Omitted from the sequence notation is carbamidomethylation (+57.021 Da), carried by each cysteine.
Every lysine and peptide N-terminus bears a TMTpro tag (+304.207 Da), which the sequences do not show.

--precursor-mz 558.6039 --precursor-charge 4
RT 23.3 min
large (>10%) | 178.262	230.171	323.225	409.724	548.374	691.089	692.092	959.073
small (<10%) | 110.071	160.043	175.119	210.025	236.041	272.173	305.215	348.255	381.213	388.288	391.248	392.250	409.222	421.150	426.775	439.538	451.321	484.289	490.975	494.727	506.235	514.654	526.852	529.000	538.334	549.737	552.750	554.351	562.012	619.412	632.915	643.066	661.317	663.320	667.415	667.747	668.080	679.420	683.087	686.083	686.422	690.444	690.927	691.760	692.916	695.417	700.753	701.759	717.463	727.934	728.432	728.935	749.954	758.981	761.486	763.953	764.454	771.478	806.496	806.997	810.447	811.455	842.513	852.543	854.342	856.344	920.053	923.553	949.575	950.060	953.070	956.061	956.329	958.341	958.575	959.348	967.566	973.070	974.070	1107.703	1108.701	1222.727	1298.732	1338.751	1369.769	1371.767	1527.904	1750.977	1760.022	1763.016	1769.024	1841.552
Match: KDDAKAAAPK
Confidence in the match: 99%
Chemical formula: C75[13C]28H175N17[15N]8O27
Theoretical neutral mass: 2230.3791 Da
Intensity explained: 21%
Protein: Myosin light chain 3 (Myl3, P09542)
Species: Mus musculus
Neutral mass: 2230.386 Da
Interpreted peaks: 305.215 -> tag ion | 426.775 -> b(2)^2 | 451.321 -> y(1) | 484.289 -> b(3)^2 | 490.975 -> b(5)^3 | 514.654 -> b(6)^3 | 538.334 -> b(7)^3 | 548.374 -> y(2) | 554.351 -> prec-NH3^4 | 562.012 -> b(8)^3 | 619.412 -> y(3) | 632.915 -> y(7)^2 | 690.444 -> y(4) | 761.486 -> y(5) | 771.478 -> b(6)^2 | 806.997 -> b(7)^2 | 842.513 -> b(8)^2 | 852.543 -> b(2) | 967.566 -> b(3)

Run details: The sample under study is from Mus musculus. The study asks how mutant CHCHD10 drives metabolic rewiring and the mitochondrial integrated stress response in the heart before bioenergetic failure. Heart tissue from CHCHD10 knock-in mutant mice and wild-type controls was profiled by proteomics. Sample conditions: material: heart. Peptides were generated by digestion with trypsin. The fragmentation method was HCD, and the measurements were made on Orbitrap Fusion Lumos.